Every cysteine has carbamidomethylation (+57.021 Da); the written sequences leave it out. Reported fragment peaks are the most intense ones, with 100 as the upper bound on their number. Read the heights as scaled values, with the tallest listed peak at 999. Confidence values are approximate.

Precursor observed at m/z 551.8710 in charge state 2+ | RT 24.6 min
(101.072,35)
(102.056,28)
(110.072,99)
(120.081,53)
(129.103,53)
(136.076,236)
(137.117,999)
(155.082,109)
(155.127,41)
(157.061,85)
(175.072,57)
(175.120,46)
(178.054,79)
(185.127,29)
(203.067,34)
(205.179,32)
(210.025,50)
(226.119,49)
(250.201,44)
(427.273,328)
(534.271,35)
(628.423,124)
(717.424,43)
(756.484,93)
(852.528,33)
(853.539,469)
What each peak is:
155.127  y1 +K[+8.0142]
628.423  y5
756.484  y7 +GA
853.539  y8 +P
427.273  y8 2+
250.201  b2 +LK[+8.0142]
137.117  y1-H2O
226.119  int(PGA)
Possible peptides:
  LK[+8.0142]PGAPLR[+10.0083]PK[+8.0142]	medium, 75%

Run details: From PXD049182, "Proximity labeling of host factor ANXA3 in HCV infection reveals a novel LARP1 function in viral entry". Experimental condition: organism: Homo sapiens; hepatitis C virus; strain: Huh7.5; material: cell lysate streptavidin pull-down; extract: biotinylated proteins, streptavidin enrichment, in-gel trypsin digest. The digest was prepared with trypsin. MS2 spectra: HCD, acquired on Q Exactive.